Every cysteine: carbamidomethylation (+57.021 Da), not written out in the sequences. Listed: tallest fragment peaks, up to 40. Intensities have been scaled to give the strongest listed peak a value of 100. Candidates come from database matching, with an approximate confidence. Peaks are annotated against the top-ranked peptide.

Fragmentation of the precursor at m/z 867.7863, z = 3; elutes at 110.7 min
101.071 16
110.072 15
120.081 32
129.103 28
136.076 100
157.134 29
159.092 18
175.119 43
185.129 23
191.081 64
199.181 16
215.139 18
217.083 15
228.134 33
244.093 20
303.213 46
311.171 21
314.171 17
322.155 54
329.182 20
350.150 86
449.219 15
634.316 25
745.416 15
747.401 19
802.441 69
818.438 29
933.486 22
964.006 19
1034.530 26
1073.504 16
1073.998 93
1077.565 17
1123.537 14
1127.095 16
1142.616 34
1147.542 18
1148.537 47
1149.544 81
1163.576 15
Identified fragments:
175.12: y1 +R
303.21: y2 +K
634.32: y5 +TDD
747.40: y6 +I
818.44: y7 +A
1142.62: y10 +PNI
350.15: b2 +YW
449.22: b3 +V
322.16: a2
311.17: internal QVT-H2O
329.18: internal QVT
101.07: imm(Q)
136.08: imm(Y)
159.09: imm(W)
Peptide: YWVQVTLVQNNNPNIAITDDKR
Estimated confidence: 90%
PTMs: none
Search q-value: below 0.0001
Source protein: Tripartite motif-containing 12C (Trim12c, D3Z3L3)
Residues: 297-318
Species: Mus musculus
Stretches of unproven order: Y1-W2, Q4-N12, P13-I15, T18-D20
Likely also present: AIEIDNKCDFAYETMGTIEVQR [z=3] - b2 185.13, b3 314.17, y6 745.42, y7 802.44, y8 933.49, y9 1034.53, y10 1163.58

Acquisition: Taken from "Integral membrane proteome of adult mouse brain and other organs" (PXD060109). Sample: Mus musculus. Conditions of this sample: genotype: wild type; material: spleen; extract: integral membrane fraction (carbonate-extracted); time: adult. Proteins were cut into peptides with trypsin.